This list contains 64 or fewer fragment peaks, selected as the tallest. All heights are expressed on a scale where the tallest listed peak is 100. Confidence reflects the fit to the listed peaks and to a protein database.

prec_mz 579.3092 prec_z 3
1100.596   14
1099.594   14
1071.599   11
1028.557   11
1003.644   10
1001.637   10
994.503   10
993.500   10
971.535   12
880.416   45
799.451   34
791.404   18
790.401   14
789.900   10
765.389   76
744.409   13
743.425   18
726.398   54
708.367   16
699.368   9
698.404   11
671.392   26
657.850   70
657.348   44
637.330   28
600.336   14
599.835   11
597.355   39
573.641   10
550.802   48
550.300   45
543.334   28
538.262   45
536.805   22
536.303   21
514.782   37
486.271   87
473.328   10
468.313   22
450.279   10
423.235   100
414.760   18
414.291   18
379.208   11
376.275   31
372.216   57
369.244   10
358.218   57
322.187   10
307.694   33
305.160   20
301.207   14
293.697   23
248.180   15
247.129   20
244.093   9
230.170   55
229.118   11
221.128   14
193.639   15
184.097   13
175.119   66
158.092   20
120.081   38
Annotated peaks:
ion	m/z
immonium F	120.081
y1-NH3	158.092
y1	175.119
b1 2+	193.639
internal VE	229.118
whole tag	230.170
internal DGA	244.093
y2-NH3	305.160
b3 2+	307.694
y2	322.187
b4 2+	372.216
y3	423.235
b2-NH3	468.313
b6 2+	486.271
b7 2+	514.782
y4	538.262
b8 2+	550.300
b8 2+ iso1	550.802
b3-NH3	597.355
b9 2+	599.835
b9 2+ iso1	600.336
y5	637.330
b10 2+	657.348
b10 2+ iso1	657.850
y6	708.367
b4-NH3	726.398
b4	743.425
y7	765.389
y8	880.416
b6	971.535
y9	993.500
y9 iso1	994.503
b7	1028.557
a8	1071.599
b8	1099.594
b8 iso1	1100.596
Top hit: (tmt)-RVEEIDGAVDTFR
Confidence in the match: 99%
Elemental formula: C72[13C]4H123N20[15N]O25; Share of listed intensity explained: 71%; Bond coverage: 11 of 12; From protein: Karst, isoform E (kst, A8JNJ6); Position in protein: 1080-1092; Species: Drosophila melanogaster

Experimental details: organism=Drosophila melanogaster. Experimental condition: run type: fraction series; strain: w1118; material: thorax (skeletal muscle), male; mixed conditions: age 1 week and 8 weeks; fraction: 6. Digestion was done with trypsin. How were the spectra acquired? On Orbitrap Fusion, using HCD.